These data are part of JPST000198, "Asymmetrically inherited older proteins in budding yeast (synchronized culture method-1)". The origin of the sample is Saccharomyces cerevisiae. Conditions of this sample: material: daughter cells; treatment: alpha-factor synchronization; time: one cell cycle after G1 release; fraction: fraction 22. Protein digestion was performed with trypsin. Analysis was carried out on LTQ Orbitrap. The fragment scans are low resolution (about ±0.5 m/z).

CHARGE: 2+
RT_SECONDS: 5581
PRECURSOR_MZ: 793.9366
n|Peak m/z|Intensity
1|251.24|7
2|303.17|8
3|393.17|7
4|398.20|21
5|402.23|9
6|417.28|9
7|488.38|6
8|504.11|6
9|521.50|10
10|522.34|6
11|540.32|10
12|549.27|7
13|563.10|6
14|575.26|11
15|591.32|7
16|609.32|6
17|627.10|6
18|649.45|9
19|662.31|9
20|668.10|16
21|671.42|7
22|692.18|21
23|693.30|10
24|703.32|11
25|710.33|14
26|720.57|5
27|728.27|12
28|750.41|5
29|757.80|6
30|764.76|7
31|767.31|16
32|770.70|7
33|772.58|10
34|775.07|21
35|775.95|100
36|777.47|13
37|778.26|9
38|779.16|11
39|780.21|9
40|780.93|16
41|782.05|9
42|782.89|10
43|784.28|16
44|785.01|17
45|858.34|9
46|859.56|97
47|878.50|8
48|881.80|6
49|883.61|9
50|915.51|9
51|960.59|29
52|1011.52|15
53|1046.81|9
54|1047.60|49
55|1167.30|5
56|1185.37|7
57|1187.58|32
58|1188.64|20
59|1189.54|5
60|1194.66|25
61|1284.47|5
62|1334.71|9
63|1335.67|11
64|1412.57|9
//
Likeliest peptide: SSAFFSTPIQLVQR[Label:13C(6)] (99%)
Elemental formula: C66[13C]6H113N19O21
Mass error: +1.7 ppm
Bond coverage: 7 of 13
From protein: RHO1 GDP-GTP exchange protein 2 (ROM2, P51862)
Protein positions: 1074-1087
Species: Saccharomyces cerevisiae
Observed mass: 1585.859 Da
Stretches of unproven order: S2-A3, P8-I9, Q10-R14
Identified fragments: [(393.17, "b(4)"), (540.32, "b(5)"), (609.32, "b(6)-H2O"), (649.45, "y(5)"), (662.31, "y(11)-H2O²⁺"), (671.42, "y(11)²⁺"), (710.33, "b(7)-H2O"), (728.27, "b(7)"), (750.41, "y(13)²⁺"), (785.01, "parent-H2O²⁺"), (859.56, "y(7)"), (960.59, "y(8)"), (1047.60, "y(9)"), (1194.66, "y(10)")]